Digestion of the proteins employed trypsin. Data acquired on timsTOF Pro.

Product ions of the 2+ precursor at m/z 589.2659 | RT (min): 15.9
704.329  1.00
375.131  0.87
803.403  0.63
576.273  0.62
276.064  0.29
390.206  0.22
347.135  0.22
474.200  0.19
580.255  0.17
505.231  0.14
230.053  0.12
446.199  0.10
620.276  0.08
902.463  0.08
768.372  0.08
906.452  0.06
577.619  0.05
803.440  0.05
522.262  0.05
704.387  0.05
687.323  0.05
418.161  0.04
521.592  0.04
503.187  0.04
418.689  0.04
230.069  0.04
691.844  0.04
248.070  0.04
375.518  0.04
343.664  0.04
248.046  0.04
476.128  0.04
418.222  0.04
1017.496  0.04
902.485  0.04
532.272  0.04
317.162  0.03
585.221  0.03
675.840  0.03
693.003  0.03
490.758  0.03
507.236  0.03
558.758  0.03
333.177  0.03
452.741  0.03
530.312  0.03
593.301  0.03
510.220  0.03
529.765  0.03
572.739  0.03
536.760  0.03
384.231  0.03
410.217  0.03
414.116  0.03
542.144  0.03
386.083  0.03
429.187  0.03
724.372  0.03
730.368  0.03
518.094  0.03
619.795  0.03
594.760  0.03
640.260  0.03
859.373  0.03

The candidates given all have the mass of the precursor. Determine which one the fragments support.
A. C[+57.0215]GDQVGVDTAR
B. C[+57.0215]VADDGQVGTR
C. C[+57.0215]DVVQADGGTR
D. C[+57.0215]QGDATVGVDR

Best fit: C

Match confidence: confident, 99%
Ions assigned: 390.206 y4; 505.231 y5; 576.273 y6; 704.329 y7; 803.403 y8; 902.463 y9; 1017.496 y10; 276.064 b2; 375.131 b3; 474.200 b4; 343.664 y7-18^2+; 248.070 a2; 347.135 a3; 580.255 p-18^2+